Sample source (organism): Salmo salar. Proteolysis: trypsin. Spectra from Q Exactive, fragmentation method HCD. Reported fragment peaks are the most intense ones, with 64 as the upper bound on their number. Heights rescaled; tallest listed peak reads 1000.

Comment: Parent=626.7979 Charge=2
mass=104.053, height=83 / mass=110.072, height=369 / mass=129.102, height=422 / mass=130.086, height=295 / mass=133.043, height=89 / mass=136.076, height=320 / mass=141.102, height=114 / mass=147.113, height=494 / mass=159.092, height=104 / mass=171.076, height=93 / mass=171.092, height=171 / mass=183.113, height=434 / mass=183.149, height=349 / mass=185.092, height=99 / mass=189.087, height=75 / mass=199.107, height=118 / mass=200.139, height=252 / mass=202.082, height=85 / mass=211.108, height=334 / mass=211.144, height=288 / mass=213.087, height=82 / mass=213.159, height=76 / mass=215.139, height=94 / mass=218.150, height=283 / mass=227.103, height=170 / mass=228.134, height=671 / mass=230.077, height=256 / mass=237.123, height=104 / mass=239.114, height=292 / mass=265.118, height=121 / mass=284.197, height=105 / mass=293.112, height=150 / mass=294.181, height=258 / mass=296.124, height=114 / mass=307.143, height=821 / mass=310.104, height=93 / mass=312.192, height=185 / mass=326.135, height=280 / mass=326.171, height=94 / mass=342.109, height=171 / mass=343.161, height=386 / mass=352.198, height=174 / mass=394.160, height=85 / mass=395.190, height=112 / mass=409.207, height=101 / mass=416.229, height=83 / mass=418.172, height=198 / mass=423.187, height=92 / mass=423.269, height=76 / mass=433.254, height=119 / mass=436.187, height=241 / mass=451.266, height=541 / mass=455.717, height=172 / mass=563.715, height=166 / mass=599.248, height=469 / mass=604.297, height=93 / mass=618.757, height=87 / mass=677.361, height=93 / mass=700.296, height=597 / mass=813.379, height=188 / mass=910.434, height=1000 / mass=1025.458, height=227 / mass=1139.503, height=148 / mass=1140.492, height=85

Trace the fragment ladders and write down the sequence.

Precursor: m/z 626.7979; charge: 2+; neutral mass: 1251.581 Da.

y series, reading in from the C-terminus, initial value water plus a proton (19.018):
y1 147.113: +128.095 = K
y2 307.143: +160.030 = C(+57.02)
y3 436.187: +129.044 = E
y4 599.248: +163.061 = Y
y5 700.296: +101.048 = T
y6 813.379: +113.083 = L/I
y7 910.434: +97.055 = P
y8 1025.458: +115.024 = D
y9 1139.503: +114.045 = N
Between the last y ion and the whole peptide (MH+): 113.09 = L/I

b series, N-terminal residue first, counted from a proton (1.007):
b2 228.134: +227.127 = a gap that may be A + R, or L/I + N, or Q + V (this step gives no order)
b3 343.161: +115.027 = D

The matched peptide reads INDPLTYEC[Carbamidomethyl]K and has a calculated mass of 1251.581 Da. The mass differences alone cannot distinguish L from I.

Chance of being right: 0.99
Peak annotations: 129.102 -> y1-H2O | 130.086 -> y1-NH3 | 133.043 -> C(cam) immonium | 136.076 -> Y immonium | 147.113 -> y1 | 183.149 -> int. PL-CO | 185.092 -> int. DP-CO | 200.139 -> a2 | 202.082 -> int. ND-CO | 211.108 -> b2-NH3 | 211.144 -> int. PL | 213.087 -> int. DP | 215.139 -> int. LT | 228.134 -> b2 | 230.077 -> int. ND | 237.123 -> int. TY-CO | 265.118 -> int. TY | 293.112 -> int. YE | 294.181 -> int. PLT-H2O | 307.143 -> y2 | 312.192 -> int. PLT | 326.135 -> b3-NH3 | 326.171 -> int. DPL | 343.161 -> b3 | 394.160 -> int. TYE | 418.172 -> y3-H2O | 423.187 -> b4-NH3 | 436.187 -> y3 | 455.717 -> y7 2+ | 599.248 -> y4 | 604.297 -> int. PLTYE | 700.296 -> y5 | 813.379 -> y6 | 910.434 -> y7 | 1025.458 -> y8 | 1139.503 -> y9